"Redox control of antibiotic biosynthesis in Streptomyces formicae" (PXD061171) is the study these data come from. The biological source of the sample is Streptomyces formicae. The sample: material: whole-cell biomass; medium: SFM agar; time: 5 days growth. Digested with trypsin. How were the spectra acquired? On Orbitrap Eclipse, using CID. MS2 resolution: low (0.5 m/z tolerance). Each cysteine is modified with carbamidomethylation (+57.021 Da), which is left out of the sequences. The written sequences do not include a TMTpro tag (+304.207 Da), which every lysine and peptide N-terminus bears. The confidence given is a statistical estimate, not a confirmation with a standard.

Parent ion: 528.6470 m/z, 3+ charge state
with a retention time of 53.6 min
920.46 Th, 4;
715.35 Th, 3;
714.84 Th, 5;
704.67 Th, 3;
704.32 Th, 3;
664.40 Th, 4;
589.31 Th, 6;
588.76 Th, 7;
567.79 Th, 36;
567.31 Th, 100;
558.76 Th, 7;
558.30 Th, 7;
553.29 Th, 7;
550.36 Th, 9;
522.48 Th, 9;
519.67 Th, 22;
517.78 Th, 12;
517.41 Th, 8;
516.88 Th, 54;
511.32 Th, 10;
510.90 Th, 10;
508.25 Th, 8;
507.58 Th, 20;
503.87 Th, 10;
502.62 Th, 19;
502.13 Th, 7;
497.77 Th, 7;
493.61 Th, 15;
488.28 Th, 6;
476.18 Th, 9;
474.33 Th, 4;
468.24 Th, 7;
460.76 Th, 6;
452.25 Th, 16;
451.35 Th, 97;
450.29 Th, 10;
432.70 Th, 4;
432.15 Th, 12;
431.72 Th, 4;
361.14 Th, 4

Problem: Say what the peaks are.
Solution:
451.35 y_1
550.36 y_2
664.40 y_3
497.77 y_7++
432.15 b_6++
920.46 b_7
460.76 b_7++
567.31 b_9++
452.25 y_1 13C

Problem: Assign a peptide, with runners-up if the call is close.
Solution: TALDGTGNVK - 0.99

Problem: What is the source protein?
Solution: ferredoxin--NADP(+) reductase (KY5_0475c, A0A291Q1U0), residues 293 to 302.

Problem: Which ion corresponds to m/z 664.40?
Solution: m/z 664.40 is assigned as y_3, that is, the last 3 residues (NVK), charge 1+.